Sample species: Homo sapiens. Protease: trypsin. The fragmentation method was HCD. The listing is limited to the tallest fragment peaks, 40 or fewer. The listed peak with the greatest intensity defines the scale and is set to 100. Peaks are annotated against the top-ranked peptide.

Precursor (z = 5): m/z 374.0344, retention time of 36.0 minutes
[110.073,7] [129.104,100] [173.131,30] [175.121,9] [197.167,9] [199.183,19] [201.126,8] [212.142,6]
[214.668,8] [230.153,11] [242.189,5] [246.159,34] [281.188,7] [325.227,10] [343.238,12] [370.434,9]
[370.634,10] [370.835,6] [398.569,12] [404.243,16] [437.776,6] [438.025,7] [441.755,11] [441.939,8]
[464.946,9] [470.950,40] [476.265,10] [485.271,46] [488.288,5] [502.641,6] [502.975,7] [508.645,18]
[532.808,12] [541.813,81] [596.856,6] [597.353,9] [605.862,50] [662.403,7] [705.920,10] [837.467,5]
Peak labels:
  110.073 Imm-H
  173.131 internal-LS-CO
  175.121 y1
  201.126 internal-LS
  212.142 b2-H2O
  230.153 b2
  242.189 internal-KL
  246.159 y2
  325.227 b3-H2O
  343.238 b3
  370.434 precursor-H2O^5
  370.634 precursor-NH3^5
  370.835 precursor-NH3^5 M+1
  404.243 y10+++
  441.755 y7++
  441.939 y11+++
  470.950 y12+++
  476.265 y8-H2O++
  485.271 y8++
  488.288 y4
  508.645 y13+++
  532.808 y9-H2O++
  541.813 y9++
  596.856 y10-H2O++
  597.353 y10-NH3++
  605.862 y10++
  662.403 y11++
  705.920 y12++
Leading candidate: TKLLSLKLSHTRLEAR (confidence 99%)
PTMs: none
Mass error: +7.8 ppm
Explained intensity: 71%
Backbone bonds with an ion: 11 of 15
Organism: Homo sapiens
Precursor neutral mass: 1865.136 Da
Order not shown by the fragments: T1-K2, H10-R12, L13-E14